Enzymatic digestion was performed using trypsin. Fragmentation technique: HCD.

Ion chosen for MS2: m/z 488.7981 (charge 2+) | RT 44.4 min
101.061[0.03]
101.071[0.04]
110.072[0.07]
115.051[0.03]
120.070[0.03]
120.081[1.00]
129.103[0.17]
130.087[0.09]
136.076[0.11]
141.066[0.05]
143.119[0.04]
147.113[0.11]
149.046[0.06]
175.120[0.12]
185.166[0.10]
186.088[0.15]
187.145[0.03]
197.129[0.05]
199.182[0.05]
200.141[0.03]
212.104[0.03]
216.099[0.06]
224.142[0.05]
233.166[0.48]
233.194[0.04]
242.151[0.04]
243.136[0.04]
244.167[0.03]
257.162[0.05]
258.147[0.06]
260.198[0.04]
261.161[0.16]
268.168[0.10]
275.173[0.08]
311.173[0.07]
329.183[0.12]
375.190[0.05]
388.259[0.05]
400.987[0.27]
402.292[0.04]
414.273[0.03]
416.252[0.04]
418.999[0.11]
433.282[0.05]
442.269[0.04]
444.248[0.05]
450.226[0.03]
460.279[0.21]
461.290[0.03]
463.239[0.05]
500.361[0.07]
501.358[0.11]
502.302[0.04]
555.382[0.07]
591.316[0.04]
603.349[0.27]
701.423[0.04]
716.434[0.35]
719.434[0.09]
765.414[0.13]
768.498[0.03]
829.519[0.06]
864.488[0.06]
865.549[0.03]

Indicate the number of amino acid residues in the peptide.
Its length is 8 residues.

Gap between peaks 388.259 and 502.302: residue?
Gap: 114.043 | Match: asparagine (N) | Residue mass: 114.043

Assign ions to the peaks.
101.071 imm(Q), 120.081 imm(F), 129.103 y1-H2O, 130.087 y1-NH3, 147.113 y1, 216.099 int. TN, 233.166 a2, 242.151 int. LQ, 257.162 y2-H2O, 258.147 y2-NH3, 261.161 b2, 275.173 y2, 311.173 int. ITN-H2O, 329.183 int. ITN, 388.259 y3, 442.269 int. LITN, 502.302 y4, 603.349 y5, 716.434 y6, 829.519 y7

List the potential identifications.
FLITNLQK
Match confidence: firm

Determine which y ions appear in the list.
y1, y2, y3, y4, y5, y6 and y7.

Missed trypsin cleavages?
No site was missed.

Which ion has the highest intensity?
m/z 120.081 is imm(F): the immonium ion of phenylalanine.